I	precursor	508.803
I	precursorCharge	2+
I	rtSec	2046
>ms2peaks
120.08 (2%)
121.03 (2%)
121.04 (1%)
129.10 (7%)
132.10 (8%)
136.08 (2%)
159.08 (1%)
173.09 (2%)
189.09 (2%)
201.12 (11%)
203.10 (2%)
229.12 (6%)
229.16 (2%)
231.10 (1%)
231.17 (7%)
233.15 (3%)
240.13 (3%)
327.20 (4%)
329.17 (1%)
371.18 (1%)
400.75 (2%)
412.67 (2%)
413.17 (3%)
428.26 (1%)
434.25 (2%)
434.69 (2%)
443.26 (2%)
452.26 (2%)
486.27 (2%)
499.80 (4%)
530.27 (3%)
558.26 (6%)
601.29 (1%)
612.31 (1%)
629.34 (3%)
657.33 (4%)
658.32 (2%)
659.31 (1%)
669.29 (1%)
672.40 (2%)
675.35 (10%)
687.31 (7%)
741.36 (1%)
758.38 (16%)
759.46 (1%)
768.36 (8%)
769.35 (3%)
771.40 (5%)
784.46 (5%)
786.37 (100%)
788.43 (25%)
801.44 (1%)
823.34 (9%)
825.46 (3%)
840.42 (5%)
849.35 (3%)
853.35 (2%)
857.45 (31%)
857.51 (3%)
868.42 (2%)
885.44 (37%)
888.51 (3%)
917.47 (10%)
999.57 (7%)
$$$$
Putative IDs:
- KEVKEVATL (probable)
Share of listed intensity explained: 8%; Cleavages seen: 4 of 8; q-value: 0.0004; Measured neutral mass: 1015.591 Da
Ion assignments: 132.10 -> y1, 233.15 -> y2, 759.46 -> y7, 888.51 -> y8, 784.46 -> b7, 443.26 -> b8^2, 240.13 -> b2-H2O, 434.25 -> b8-H2O^2, 499.80 -> parent-H2O^2

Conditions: The sample material stems from Homo sapiens. Experimental condition: material: primary tumor tissue (colon); clinical group: colorectal adenocarcinoma; extract: HLA class I peptides (W6/32 immunoprecipitation). Which protease was used? None; the peptides were measured undigested. Spectrometer: Orbitrap Ascend.